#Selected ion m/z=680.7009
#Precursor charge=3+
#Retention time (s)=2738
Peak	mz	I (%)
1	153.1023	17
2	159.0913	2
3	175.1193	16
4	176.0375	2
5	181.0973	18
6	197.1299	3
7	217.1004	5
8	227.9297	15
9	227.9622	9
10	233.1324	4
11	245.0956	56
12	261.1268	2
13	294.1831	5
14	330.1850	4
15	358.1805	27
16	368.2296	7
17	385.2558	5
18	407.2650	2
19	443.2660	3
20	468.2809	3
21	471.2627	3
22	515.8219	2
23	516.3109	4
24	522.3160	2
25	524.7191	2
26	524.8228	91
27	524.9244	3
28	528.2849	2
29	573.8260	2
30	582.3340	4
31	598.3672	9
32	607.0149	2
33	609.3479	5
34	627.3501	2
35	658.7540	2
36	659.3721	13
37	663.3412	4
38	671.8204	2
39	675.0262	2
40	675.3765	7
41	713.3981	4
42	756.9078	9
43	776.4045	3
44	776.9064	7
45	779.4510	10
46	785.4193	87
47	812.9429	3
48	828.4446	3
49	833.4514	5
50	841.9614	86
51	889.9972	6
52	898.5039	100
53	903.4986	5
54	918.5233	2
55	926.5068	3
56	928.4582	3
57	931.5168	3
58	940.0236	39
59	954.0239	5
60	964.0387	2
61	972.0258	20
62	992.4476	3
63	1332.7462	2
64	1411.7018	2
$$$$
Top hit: PM[+15.9949]ILGYWDLRGISHPIR
Est. probability: 0.99
Mods: oxidation on M2; Calculated mass: 2039.0775 Da; Mass error: +1.7 ppm
Marked peaks: y1 +R 175.12 | y3 +PI 385.26 | y4 +H 522.32 | y5 +S 609.35 | y7 +GI 779.45 | y8(2+) +R 468.28 | y9(2+) +L 524.82 | y10(2+) +D 582.33 | y11(2+) +W 675.38 | y12(2+) +Y 756.91 | y13(2+) +G 785.42 | y14(2+) +L 841.96 | y15(2+) +I 898.50 | y16(2+) +M[+15.9949] 972.03 | b2 +PM[+15.9949] 245.10 | b3 +I 358.18 | b4 +L 471.26 | b5 +G 528.28 | b8 +YWD 992.45 | y3-NH3 368.23 | y8-NH3 918.52 | y9-H2O(2+) 515.82 | y9-NH3(2+) 516.31 | y10-NH3(2+) 573.83 | y13-NH3(2+) 776.91 | y14-NH3(2+) 833.45 | y15-NH3(2+) 890.00 | y16-CH4SO(2+) 940.02 | b2-CH4SO 181.10 | b3-CH4SO 294.18 | b4-CH4SO 407.27 | b6-CH4SO 627.35 | b8-CH4SO 928.46 | a2 217.10 | a3 330.19 | a4 443.27 | p-CH4SO(3+) 659.37 | p-NH3(3+) 675.03 | int(M[+15.9949]I-CO) 233.13 | int(M[+15.9949]I) 261.13 | imm. W 159.09

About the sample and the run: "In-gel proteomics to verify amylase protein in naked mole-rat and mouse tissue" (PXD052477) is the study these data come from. The study's record names Mus musculus and Heterocephalus glaber. Conditions of this sample: extract: in-gel tryptic digest. Digestion enzyme: trypsin. Note that the data were acquired on Orbitrap Exploris 480 with HCD fragmentation.